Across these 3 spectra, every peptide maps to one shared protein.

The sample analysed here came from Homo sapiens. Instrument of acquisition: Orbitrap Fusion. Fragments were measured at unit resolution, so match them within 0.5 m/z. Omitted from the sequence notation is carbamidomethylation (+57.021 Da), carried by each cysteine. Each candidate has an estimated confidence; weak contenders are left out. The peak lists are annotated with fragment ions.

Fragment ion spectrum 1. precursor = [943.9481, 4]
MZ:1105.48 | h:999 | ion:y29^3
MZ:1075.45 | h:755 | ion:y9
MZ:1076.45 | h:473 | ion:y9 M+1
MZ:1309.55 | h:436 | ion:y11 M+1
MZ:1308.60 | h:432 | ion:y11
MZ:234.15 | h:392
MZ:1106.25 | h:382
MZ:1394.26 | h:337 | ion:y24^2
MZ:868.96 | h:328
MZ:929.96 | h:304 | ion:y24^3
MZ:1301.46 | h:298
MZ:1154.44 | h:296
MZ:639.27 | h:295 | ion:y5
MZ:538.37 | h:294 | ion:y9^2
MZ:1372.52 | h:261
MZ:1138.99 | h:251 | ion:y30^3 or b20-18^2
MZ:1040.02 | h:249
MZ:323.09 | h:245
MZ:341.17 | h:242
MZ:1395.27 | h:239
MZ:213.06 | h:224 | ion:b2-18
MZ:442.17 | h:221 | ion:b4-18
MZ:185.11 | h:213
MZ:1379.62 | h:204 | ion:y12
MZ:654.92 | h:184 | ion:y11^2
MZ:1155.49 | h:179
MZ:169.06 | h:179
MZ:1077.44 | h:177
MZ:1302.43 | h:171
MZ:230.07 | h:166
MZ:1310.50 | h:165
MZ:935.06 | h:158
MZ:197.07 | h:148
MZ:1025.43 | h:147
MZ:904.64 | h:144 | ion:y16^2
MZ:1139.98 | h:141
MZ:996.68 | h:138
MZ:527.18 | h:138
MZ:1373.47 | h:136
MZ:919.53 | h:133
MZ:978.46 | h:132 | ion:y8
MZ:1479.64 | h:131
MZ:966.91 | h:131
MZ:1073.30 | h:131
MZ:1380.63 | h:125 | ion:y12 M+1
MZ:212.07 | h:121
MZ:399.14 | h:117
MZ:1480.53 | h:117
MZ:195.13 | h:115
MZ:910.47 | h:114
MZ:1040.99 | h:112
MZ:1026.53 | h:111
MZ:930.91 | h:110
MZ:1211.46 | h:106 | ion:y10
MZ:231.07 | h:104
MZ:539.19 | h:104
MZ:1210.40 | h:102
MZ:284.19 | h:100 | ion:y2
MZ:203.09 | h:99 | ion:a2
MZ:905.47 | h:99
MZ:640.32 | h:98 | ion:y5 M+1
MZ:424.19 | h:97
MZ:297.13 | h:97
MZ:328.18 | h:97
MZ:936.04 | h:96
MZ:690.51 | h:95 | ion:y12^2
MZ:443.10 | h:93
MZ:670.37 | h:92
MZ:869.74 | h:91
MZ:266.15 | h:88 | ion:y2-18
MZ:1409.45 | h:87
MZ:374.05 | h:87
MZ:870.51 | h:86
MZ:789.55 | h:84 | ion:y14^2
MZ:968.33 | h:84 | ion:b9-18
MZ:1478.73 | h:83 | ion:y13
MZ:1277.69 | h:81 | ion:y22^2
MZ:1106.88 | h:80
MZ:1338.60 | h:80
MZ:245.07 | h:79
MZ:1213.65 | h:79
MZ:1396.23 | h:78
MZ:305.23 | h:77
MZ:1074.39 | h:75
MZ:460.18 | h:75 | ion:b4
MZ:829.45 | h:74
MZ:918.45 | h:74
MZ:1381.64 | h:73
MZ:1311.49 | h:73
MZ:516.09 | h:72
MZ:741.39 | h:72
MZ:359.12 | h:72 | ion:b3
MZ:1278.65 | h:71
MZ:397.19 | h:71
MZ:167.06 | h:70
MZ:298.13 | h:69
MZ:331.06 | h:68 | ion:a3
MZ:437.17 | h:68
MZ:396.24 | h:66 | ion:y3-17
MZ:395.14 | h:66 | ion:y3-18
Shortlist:
- ETQTPVMAQPK[Label:13C(6)15N(2)]EDEEEDDDVVAPK[Label:13C(6)15N(2)]PPIEPEEEK[Label:13C(6)15N(2)]	99%

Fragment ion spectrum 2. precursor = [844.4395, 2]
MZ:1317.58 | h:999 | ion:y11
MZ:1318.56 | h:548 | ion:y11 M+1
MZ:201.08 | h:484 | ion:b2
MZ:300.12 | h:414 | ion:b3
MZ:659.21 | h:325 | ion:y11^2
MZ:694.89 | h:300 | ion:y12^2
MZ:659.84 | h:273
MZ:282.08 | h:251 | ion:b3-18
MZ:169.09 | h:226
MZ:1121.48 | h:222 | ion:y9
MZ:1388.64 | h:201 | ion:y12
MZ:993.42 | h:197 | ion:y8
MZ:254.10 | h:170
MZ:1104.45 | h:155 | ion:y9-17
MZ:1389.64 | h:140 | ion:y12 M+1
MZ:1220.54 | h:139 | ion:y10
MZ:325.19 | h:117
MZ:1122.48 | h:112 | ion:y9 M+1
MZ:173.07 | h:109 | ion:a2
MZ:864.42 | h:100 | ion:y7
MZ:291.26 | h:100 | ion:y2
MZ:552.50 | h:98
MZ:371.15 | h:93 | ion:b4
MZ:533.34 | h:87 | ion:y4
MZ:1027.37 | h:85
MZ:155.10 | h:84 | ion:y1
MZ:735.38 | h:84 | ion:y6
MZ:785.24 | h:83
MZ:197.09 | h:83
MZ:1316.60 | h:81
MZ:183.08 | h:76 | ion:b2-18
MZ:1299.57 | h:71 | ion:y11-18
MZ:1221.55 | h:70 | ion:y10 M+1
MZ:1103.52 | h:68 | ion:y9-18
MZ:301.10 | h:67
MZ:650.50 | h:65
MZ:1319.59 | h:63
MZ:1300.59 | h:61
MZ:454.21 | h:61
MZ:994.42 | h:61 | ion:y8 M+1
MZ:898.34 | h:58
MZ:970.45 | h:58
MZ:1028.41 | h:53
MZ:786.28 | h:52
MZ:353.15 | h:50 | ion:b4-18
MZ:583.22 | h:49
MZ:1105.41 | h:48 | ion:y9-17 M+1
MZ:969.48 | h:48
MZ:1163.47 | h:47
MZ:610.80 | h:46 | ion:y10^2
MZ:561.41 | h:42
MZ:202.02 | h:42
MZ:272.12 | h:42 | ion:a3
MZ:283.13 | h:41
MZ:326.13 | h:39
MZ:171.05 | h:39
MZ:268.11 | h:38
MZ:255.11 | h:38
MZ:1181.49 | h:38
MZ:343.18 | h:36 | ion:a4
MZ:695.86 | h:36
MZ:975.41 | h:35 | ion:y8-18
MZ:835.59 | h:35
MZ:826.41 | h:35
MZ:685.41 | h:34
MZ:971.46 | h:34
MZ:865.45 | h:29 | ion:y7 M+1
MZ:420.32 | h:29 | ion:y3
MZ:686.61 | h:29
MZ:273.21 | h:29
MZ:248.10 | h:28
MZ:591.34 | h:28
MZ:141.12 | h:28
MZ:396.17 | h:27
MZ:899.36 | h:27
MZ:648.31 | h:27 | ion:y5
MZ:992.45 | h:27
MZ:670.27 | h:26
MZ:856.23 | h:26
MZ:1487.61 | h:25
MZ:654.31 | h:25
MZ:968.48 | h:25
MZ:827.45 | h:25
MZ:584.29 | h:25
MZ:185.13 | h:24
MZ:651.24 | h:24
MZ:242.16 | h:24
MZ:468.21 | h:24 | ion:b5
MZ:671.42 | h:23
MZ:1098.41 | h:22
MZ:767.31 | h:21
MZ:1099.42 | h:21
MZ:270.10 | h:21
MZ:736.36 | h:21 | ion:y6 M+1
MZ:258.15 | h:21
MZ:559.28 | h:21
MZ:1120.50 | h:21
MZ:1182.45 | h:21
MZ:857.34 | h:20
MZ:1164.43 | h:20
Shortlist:
- EAVAPVQEESDLEK[Label:13C(6)15N(2)]K[Label:13C(6)15N(2)]	99%

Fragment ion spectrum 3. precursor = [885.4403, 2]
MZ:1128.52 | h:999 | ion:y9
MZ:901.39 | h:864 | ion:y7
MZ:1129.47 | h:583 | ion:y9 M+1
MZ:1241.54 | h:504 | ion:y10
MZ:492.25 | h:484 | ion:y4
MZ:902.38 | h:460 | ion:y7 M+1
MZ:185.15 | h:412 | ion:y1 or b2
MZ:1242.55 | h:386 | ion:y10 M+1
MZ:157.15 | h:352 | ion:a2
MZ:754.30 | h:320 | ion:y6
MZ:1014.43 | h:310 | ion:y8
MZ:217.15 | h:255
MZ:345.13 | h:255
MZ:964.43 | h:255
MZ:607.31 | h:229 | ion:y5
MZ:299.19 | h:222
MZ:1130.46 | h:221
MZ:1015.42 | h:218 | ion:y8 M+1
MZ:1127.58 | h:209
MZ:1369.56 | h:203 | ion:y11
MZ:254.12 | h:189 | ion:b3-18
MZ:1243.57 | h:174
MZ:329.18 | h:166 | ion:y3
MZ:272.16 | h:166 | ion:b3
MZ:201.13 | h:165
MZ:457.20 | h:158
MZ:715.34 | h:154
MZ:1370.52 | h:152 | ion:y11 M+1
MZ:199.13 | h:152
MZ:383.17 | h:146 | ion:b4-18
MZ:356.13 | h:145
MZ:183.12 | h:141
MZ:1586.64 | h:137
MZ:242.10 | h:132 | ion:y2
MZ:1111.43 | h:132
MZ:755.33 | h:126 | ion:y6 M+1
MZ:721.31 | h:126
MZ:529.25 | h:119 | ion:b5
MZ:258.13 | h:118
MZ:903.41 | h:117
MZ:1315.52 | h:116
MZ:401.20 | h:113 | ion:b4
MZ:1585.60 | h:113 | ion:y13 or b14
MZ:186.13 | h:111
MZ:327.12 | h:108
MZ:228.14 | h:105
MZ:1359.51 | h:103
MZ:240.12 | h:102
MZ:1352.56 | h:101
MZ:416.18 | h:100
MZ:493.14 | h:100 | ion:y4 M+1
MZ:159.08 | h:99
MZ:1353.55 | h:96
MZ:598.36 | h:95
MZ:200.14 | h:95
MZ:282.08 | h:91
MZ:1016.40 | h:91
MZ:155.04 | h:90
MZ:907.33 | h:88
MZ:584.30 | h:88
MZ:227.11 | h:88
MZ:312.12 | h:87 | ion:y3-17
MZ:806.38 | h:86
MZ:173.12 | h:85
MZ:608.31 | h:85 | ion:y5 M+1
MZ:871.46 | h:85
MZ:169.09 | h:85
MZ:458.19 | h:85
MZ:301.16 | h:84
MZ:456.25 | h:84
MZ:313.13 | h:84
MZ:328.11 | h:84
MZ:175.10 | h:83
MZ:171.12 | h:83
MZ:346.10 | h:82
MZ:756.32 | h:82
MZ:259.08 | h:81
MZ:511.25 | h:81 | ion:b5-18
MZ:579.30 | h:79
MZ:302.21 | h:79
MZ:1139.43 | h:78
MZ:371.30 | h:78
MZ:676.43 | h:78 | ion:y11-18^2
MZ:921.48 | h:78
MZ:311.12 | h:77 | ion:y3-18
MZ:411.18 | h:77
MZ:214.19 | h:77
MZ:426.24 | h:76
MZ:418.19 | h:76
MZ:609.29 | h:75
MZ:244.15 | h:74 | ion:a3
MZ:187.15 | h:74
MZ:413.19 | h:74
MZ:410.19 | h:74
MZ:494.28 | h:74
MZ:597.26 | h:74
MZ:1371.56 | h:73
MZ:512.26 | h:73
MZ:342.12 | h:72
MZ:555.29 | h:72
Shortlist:
- ALSEQINIFFDYSGR[Label:13C(6)15N(4)]	99%

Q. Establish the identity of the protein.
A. Cytoplasmic dynein 1 intermediate chain 2 (DYNC1I2, Q13409).

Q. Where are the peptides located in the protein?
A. EAVAPVQEESDLEKK (42-56), ETQTPVMAQPKEDEEEDDDVVAPKPPIEPEEEK (159-191), ALSEQINIFFDYSGR (236-250).

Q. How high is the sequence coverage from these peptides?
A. The sequence coverage is 63 of 638 residues, equal to 10%.